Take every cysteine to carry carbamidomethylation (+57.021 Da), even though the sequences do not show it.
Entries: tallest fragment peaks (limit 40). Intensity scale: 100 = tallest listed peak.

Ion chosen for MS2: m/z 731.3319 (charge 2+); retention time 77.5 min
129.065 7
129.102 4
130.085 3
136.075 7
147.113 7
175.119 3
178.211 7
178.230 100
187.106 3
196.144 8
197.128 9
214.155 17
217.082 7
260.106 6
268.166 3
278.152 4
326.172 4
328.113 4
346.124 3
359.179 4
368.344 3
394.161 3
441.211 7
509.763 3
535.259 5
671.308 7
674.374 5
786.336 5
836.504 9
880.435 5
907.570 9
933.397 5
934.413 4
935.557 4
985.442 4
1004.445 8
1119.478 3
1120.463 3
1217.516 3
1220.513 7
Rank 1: QITDAFDTEYMK, 99%
PTMs: none; Theoretical neutral mass: 1460.6493 Da; Backbone bonds with an ion: 9 of 11; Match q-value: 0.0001; Observed mass: 1460.649 Da
Peak labels:
a2+ 214.16
y8+ 1004.45
Imm-Y 136.08
y3+ 441.21
y10+ 1220.51
y5+ 671.31
y1+ 147.11
y6+ 786.34
y7+ 933.40
y1-H2O+ 129.10
b3-NH3+ 326.17
int. DTE-H2O 328.11
y2+ 278.15
int. DTE 346.12
int. TEY 394.16
y1-NH3+ 130.09
y9+ 1119.48

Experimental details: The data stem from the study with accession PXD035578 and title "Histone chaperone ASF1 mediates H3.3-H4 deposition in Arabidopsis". Species of origin: Arabidopsis thaliana. The sample: strain: Col-0; method: IP-MS, 140 min gradient, Orbitrap. The digesting enzyme was trypsin. The fragments were produced by HCD.